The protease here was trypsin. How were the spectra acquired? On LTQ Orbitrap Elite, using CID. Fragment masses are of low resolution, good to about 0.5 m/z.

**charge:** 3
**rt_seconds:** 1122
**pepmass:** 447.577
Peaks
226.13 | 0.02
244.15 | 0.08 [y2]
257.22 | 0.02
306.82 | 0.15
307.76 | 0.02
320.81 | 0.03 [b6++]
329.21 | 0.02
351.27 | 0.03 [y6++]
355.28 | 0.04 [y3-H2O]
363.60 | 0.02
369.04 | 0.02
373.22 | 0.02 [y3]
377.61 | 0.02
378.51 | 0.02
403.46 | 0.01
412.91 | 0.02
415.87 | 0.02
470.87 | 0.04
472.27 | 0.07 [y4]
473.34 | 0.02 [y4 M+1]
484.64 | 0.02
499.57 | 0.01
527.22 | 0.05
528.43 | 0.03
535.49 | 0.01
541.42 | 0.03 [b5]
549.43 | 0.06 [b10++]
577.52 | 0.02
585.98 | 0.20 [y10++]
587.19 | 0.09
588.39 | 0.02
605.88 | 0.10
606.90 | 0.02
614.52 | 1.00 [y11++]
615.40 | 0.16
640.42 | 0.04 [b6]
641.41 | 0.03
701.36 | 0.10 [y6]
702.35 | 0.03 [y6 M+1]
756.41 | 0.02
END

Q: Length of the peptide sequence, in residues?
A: The peptide is 12 residues long.

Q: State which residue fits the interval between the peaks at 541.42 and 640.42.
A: That is a gap of 99.00, so it matches valine (V) (residue mass 99.07).

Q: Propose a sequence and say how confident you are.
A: IGDRVVNDVEPK, probability 0.99